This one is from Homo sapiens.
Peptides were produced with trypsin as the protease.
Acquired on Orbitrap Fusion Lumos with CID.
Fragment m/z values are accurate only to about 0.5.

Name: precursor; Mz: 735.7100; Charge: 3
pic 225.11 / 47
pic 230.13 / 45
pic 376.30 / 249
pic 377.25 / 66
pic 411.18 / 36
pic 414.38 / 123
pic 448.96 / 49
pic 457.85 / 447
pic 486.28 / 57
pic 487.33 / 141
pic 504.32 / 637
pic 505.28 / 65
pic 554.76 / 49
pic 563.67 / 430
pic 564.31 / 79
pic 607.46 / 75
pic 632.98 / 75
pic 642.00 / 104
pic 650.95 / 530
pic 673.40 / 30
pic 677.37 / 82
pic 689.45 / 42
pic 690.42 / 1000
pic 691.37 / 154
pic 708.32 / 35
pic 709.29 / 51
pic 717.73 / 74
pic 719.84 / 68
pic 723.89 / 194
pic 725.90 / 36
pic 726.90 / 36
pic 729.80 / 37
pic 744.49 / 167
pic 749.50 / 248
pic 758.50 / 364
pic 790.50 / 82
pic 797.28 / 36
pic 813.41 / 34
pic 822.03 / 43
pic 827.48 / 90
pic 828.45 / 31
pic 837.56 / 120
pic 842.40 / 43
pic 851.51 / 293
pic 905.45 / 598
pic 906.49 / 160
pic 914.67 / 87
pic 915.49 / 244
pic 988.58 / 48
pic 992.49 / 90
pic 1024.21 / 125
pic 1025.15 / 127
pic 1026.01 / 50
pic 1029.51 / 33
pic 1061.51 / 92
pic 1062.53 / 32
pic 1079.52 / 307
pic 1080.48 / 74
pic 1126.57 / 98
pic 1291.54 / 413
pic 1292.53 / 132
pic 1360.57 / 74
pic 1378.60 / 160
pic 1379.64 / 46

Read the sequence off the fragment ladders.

Precursor record: m/z 735.7100 | charge 3+ | neutral mass 2204.108 Da.

y ions: C-terminus first, starting mass water plus a proton (19.018):
y1 376.30: +357.28 = K(+229.16)
y2 504.32: +128.02 = Q
y3 690.42: +186.10 = W
y4 827.48: +137.06 = H
y6 1029.51: +202.03 = a mass that would fit A + M, or D + S, or T + T
y7 1126.57: +97.06 = P
Beyond the last y ion, up to the whole peptide (MH+): 1078.55 = residues not identified by this step

b ions in order from the N-terminus, measured from a proton (1.007):
b1 377.25: +376.24 = F with the terminal +229.16
b3 677.37: +300.12 = a mass that would fit H + Y, or N + W
b4 790.50: +113.13 = L/I
b5 905.45: +114.95 = D
b6 992.49: +87.04 = S
b7 1079.52: +87.03 = S
b9 1291.54: +212.02 = a mass that would fit D + P, or L/I + V
b10 1378.60: +87.06 = S

From b 1291.54, y 1029.51 and the neutral mass: 114.93 = D

Sequence with mass gaps: (tmt)-F<gap 300.12>LDSSPDSHWQK(tmt). Mass does not tell L from I, so L stands for either.

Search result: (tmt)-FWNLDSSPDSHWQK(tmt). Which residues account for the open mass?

The gap of 300.12 is WN, calculated 300.122.
Peptide mass: 2204.106 Da (calculated).

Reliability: near certain, 99%
Ion assignments:
  376.30 y1 +K(tmt)
  504.32 y2 +Q
  690.42 y3 +W
  827.48 y4 +H
  414.38 y4++
  457.85 y5++ +S
  1029.51 y6 +D
  1126.57 y7 +P
  563.67 y7++
  607.46 y8++ +S
  650.95 y9++ +S
  708.32 y10++ +D
  822.03 y12++ +NL
  377.25 b1 +(tmt)-F
  677.37 b3 +WN
  790.50 b4 +L
  905.45 b5 +D
  992.49 b6 +S
  1079.52 b7 +S
  1291.54 b9 +PD
  1378.60 b10 +S
  758.50 b11++ +H
  851.51 b12++ +W
  486.28 y2-H2O
  487.33 y2-NH3
  673.40 y3-NH3
  554.76 y7-H2O++
  642.00 y9-H2O++
  1061.51 b7-H2O
  1360.57 b10-H2O
  749.50 b11-H2O++
  842.40 b12-H2O++
  729.80 precursor-H2O+++
  505.28 y2 isotope
  691.37 y3 isotope
  828.45 y4 isotope
  906.49 b5 isotope
  1080.48 b7 isotope
  1292.53 b9 isotope
  1379.64 b10 isotope